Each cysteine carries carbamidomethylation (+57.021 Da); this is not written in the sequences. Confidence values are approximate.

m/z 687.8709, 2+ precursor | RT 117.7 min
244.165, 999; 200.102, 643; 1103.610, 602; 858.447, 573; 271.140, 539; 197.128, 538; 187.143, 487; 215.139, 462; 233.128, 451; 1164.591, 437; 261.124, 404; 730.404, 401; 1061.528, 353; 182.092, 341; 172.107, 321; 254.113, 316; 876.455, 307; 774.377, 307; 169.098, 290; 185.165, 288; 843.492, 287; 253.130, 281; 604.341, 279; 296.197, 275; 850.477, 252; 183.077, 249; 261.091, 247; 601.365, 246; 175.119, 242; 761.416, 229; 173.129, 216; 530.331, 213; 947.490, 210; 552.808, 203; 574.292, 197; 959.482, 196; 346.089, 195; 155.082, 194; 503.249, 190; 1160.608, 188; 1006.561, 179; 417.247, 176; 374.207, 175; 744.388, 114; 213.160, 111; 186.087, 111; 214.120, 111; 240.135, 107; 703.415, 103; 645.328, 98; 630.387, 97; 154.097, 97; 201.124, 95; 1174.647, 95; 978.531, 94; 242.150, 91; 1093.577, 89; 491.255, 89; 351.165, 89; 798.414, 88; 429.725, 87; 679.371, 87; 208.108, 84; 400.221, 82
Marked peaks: a2 at 187.14, b2-H2O at 197.13, b2 at 215.14, y2 at 244.17, b3-H2O at 296.20, y8-H2O++ at 429.73, y6 at 630.39, y7-NH3 at 744.39, y7 at 761.42, y8-H2O at 858.45, y8 at 876.46, y9 at 947.49, y10 at 1061.53, y11 at 1160.61
Peptide candidates: {"ITVNADMSLSVPK": "high, 95%"}
PTMs: none; Molecular formula: C59H103N15O20S; Theoretical neutral mass: 1373.7225 Da; Mass error: +3.5 ppm; Intensity explained: 30%; Bonds covered: 7 of 12; Source protein: Isocitrate dehydrogenase [NADP] (icd, Q02NB5); Stretches of unproven order: I1-T2, S8-V11, P12-K13
Apparently also in the isolation window: QAAPYIEALQAAK, 2+, precursor 687.37. Ions: b2 at 200.10, b3 at 271.14, y4 at 417.25, y5 at 530.33, y6 at 601.37, y8 at 843.49, y9 at 1006.56, y10 at 1103.61, y11 at 1174.65

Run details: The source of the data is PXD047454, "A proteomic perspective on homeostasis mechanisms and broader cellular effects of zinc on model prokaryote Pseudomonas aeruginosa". Biological source: Pseudomonas aeruginosa PAO1. The sample: material: cells; medium: M9 minimal medium; time: 16 h (mid-log phase). Protein digestion was performed with trypsin. Analysis was carried out on Q Exactive.